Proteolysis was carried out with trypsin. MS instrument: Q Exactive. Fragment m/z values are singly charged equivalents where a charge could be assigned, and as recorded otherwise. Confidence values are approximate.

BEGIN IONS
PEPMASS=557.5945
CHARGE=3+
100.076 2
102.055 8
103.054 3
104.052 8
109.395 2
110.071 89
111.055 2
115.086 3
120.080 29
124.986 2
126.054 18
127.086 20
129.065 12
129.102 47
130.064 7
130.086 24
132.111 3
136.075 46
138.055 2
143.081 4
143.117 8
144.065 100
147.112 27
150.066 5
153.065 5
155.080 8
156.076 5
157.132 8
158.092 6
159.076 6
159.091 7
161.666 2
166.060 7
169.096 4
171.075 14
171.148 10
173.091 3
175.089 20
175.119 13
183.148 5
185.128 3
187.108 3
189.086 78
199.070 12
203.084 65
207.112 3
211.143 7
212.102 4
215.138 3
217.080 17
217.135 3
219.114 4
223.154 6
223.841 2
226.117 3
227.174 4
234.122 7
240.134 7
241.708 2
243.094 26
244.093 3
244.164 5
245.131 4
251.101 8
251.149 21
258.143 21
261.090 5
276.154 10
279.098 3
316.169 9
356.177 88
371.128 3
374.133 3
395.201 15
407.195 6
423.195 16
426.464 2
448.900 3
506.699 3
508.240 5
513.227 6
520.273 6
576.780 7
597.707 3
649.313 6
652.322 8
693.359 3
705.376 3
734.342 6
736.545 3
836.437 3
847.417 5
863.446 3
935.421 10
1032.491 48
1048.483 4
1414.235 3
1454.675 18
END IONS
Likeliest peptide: DTGDLHPNTAELMEK
P(correct): 0.99
Alternatives: none found
PTMs: none
Calculated monoisotopic mass: 1669.7618 Da
Precursor error: -0.0 ppm
Backbone bonds with an ion: 7 of 14
Assigned peaks:
E immonium	102.06
M immonium	104.05
H immonium	110.07
y(1)-H2O	129.10
y(1)-NH3	130.09
y(1)	147.11
a(2)	189.09
b(2)-H2O	199.07
b(2)	217.08
y(2)-H2O	258.14
y(2)	276.15
y(3)	407.20
int. GDLH	423.20
y(9)-NH3++	508.24
int. PNTAE	513.23
y(4)	520.27
y(10)-NH3++	576.78
y(5)	649.31
y(9)	1032.49
y(13)	1454.68